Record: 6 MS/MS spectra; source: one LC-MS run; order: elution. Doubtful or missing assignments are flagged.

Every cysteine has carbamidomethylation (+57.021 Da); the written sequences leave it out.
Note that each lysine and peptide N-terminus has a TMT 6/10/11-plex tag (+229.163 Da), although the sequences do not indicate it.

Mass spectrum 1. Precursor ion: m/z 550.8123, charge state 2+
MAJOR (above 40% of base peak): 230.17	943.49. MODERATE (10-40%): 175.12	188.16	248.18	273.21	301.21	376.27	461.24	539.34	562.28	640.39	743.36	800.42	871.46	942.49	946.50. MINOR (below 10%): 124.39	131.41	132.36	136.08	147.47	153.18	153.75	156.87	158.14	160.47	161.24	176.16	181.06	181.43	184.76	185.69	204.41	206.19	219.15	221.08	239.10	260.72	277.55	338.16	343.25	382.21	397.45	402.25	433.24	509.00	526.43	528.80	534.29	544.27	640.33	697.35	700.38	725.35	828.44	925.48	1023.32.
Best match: no confident match
Neutral mass: 1099.610 Da

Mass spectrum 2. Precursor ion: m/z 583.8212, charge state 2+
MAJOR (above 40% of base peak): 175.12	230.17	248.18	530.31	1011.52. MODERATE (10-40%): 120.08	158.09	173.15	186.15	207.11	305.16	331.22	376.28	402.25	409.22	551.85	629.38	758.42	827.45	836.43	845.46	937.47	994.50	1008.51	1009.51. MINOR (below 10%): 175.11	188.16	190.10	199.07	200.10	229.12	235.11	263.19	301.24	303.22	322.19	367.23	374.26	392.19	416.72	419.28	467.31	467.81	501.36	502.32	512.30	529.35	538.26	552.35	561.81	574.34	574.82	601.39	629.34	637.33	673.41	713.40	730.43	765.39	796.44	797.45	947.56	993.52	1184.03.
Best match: TALENSFR
Reliability: long shot, 35%
Neutral mass: 1165.628 Da
Peak identities:
175.12,y1
322.19,y2
409.22,y3
765.39,y6
836.43,y7
331.22,b1
402.25,b2
758.42,b5
845.46,b6
158.09,y1-NH3
305.16,y2-NH3
392.19,y3-NH3
827.45,b6-H2O
303.22,a1
374.26,a2
730.43,a5
574.82,p-H2O++
120.08,Imm-F
230.17,cleaved tag

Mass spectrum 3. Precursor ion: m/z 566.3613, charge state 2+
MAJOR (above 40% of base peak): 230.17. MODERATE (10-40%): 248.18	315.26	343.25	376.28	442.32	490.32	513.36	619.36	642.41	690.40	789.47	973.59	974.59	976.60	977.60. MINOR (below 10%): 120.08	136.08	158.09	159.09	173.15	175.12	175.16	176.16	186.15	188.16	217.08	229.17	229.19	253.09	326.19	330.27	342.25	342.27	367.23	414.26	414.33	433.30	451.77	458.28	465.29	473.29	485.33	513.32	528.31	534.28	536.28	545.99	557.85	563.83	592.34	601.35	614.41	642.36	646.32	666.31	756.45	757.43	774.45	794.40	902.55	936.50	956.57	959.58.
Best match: IVAEGGK
Reliability: toss-up, 55%
Close rivals: IVAGEGK, long shot, 10%
Neutral mass: 1130.708 Da
Peak identities for the leading candidate:
376.28,y1
433.30,y2
490.32,y3
619.36,y4
690.40,y5
789.47,y6
343.25,b1
442.32,b2
513.36,b3
642.41,b4
756.45,b6
473.29,y3-NH3
601.35,y4-H2O
315.26,a1
414.33,a2
614.41,a4
557.85,p-NH3++
230.17,cleaved tag

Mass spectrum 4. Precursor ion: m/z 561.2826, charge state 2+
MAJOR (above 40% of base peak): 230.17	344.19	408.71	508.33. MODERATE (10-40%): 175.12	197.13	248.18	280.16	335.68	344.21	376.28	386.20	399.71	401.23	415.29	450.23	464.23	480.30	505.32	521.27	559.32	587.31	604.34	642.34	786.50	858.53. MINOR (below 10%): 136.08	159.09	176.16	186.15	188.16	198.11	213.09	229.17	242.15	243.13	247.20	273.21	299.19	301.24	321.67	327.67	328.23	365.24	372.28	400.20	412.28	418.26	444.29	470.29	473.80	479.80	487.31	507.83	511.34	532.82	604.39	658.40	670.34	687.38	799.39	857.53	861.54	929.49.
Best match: no confident match
Neutral mass: 1120.551 Da

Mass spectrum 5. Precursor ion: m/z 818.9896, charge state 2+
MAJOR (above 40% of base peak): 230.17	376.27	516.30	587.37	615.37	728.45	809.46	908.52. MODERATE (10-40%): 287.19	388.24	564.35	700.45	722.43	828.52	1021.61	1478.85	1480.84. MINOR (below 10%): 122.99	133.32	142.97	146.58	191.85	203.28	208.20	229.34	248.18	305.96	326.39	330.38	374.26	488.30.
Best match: unidentified
Neutral mass: 1635.965 Da

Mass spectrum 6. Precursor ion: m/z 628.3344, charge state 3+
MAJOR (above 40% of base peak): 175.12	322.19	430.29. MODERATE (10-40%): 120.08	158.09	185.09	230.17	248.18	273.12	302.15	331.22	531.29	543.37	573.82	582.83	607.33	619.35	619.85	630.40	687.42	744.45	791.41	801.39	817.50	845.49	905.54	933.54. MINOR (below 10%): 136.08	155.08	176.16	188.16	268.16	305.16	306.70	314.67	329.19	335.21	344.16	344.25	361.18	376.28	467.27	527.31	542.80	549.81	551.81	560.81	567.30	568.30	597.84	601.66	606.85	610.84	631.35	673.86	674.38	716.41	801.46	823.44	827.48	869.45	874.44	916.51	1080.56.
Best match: none found
Neutral mass: 1881.981 Da

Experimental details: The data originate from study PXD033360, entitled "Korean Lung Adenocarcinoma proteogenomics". The sample comes from Homo sapiens. Experimental condition: material: lung tissue; clinical group: never-smoker lung adenocarcinoma without EGFR or ALK alteration; extract: tryptic peptides, high-pH reversed-phase fraction, global proteome; fraction: 6. The peptides result from digestion with trypsin. Spectra were recorded on Q Exactive using HCD fragmentation.